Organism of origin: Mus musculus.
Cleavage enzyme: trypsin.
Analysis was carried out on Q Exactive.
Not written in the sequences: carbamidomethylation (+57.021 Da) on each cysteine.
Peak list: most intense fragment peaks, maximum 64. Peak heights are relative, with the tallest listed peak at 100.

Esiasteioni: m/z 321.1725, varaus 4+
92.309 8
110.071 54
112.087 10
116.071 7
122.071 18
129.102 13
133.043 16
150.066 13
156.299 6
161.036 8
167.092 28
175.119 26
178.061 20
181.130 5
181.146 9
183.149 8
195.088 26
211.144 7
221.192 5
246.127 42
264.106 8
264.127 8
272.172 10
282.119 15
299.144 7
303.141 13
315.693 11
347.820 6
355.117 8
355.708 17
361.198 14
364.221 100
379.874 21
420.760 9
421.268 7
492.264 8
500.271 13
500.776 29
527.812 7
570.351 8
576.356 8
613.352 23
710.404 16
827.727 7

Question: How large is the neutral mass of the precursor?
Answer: Multiplying (m/z − 1.00728) by 4 gives a neutral mass of 1280.661 Da.

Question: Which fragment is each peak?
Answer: 175.119: y1 +R, 361.198: y2 +W, 315.693: y4²⁺ +LR, 364.221: y5²⁺ +P, 420.760: y6²⁺ +I, 500.776: y7²⁺ +C, 379.874: y8³⁺ +H, 282.119: b3 +SGH, 500.271: y3-NH3, 613.352: y4-NH3, 710.404: y5-NH3, 355.708: y5-NH3²⁺, 492.264: y7-NH3²⁺, 264.106: b3-H2O, 167.092: internal GH-CO, 183.149: internal IP-CO, 195.088: internal GH, 211.144: internal IP, 355.117: internal GHC, 110.071: imm H, 112.087: imm R-NH3, 133.043: imm C(cam)

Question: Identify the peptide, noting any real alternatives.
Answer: SGHCIPLRWR - very high

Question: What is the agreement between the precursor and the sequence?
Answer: The m/z should be 321.1713 in theory, so the error is +3.8 ppm.

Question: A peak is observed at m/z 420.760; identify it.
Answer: The ion at m/z 420.760 is y6²⁺, corresponding to the last 6 residues (IPLRWR), charge 2+.